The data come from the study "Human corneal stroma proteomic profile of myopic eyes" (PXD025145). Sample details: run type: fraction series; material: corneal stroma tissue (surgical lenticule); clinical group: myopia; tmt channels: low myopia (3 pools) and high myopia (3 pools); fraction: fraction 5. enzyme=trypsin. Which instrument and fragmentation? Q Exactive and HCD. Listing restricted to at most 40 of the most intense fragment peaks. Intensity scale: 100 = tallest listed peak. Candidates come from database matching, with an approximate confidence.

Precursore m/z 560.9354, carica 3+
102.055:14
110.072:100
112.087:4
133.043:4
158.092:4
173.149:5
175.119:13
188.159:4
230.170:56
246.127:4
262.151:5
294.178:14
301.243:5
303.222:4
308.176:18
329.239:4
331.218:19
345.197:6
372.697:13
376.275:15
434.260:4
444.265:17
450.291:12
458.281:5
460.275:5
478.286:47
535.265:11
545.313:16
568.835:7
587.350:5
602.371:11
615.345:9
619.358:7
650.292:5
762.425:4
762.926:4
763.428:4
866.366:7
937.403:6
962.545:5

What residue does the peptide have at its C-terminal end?
Arginine, written R.

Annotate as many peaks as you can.
175.119: y1+ +R, 262.151: y2+ +S, 535.265: y4+ +C[Carbamidomethyl]I, 650.292: y5+ +D, 866.366: y7+ +SE, 937.403: y8+ +A, 331.218: b1+ +[TMT6plex]-T, 478.286: b2+ +F, 615.345: b3+ +H, 308.176: b3++, 372.697: b4++ +E, 158.092: y1-NH3+, 460.275: b2-H2O+, 303.222: a1+, 450.291: a2+, 587.350: a3+, 102.055: E immonium, 110.072: H immonium, 112.087: R-NH3 immonium, 133.043: C(cam) immonium, 230.170: cleaved tag

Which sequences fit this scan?
[TMT6plex]-TFHEASEDC[Carbamidomethyl]ISR
Confidence in the match: confident, 99%

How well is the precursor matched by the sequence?
m/z calculated: 560.9332. Resulting error: +4.0 ppm.

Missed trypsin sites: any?
Zero.